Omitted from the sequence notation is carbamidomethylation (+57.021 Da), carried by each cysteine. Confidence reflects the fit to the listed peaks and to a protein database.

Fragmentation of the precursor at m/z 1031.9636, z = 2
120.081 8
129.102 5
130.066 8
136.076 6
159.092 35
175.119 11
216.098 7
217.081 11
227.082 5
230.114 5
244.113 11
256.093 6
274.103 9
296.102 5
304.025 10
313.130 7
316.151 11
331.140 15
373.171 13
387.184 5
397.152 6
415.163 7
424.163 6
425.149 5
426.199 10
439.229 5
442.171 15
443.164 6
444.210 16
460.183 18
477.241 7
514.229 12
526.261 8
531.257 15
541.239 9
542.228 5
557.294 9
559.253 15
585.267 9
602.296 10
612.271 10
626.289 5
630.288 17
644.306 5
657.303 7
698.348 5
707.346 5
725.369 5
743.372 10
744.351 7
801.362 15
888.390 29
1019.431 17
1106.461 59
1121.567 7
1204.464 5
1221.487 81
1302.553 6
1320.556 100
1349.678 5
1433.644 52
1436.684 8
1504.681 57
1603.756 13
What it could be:
1) WGSEVAIVDSMSGSMSYTR 99%
Modifications: none; Elemental formula: C87H135N23O31S2; Precursor error: -0.5 ppm; Share of listed intensity explained: 77%; Residues the ladder does not order: W1-S3, G13-S14, Y17-T18
Fragment assignments: 1320.56 is y_12, 1221.49 is y_11, 1106.46 is y_10, 1504.68 is y_14, 1433.64 is y_13, 159.09 is imm W, 888.39 is y_8, 460.18 is b_4, 630.29 is b_6, 1019.43 is y_9, 531.26 is a_5, 442.17 is b_4-H2O, 801.36 is y_7, 331.14 is b_3, 559.25 is b_5, 1603.76 is y_15, 373.17 is internal-GSEV, 175.12 is y_1, 217.08 is internal-SE, 316.15 is internal-SEV, 612.27 is b_6-H2O, 602.30 is a_6, 743.37 is b_7, 541.24 is b_5-H2O, 274.10 is internal-GSE, 526.26 is y_4, 313.13 is b_3-H2O, 657.30 is y_5, 256.09 is internal-GSE-H2O, 136.08 is imm Y, 1302.55 is y_12-H2O, 1204.46 is y_11-NH3, 439.23 is y_3, 725.37 is b_7-H2O

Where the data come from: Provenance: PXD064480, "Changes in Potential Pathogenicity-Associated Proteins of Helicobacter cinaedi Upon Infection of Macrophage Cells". Taxonomy: Helicobacter cinaedi CCUG 18818 = ATCC BAA-847. Proteome of Helicobacter cinaedi strain BAA-847 was profiled under standard culture conditions and after 24 h infection of M1-type macrophages derived from donor blood, to find proteins linked to pathogenicity and foam cell formation. Sample details: strain: ATCC BAA-847. Protein digestion was performed with trypsin. Note that the instrument was Q Exactive HF.